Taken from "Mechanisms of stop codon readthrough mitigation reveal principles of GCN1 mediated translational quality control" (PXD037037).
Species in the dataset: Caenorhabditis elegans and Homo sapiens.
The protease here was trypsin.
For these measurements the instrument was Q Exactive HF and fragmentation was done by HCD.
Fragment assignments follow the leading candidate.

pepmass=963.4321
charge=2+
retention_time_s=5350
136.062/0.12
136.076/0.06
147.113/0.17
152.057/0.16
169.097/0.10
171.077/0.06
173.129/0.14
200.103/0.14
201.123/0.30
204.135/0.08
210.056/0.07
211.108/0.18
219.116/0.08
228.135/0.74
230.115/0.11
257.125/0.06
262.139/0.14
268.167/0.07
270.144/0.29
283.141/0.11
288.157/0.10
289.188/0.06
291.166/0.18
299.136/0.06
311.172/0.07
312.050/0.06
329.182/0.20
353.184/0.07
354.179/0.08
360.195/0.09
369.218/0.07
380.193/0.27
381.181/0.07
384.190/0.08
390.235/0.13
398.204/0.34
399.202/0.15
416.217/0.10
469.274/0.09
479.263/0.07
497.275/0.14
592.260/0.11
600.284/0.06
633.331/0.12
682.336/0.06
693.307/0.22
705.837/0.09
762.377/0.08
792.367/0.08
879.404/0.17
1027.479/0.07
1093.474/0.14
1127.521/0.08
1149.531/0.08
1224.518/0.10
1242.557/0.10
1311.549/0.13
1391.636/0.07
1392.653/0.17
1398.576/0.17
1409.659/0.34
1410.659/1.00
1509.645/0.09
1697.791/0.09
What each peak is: 147.113 y1+ +K, 204.135 y2+ +G, 291.166 y3+ +S, 390.235 y4+ +V, 633.331 y6+ +GW, 762.377 y7+ +E, 1093.474 y10+ +TDD, 1224.518 y11+ +M, 1311.549 y12+ +S, 1398.576 y13+ +S, 201.123 b2+ +SL, 173.129 a2+
Candidates:
1) SLAQQSSMTDDEGWVSGK [0.95]
2) SLQAQSSMTDDEGWVSGK [0.05]
Formula: C79H124N22O32S
Theoretical neutral mass: 1924.8473 Da
Error: +1.2 ppm
Intensity explained: 19%
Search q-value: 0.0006
Protein: ANK_REP_REGION domain-containing protein (CELE_T07C4.3, A0A8S4SL88)
Position in protein: 195-212
Neutral mass: 1924.850 Da
Order not shown by the fragments: S1-L2, A3-Q5, T9-D11, G13-W14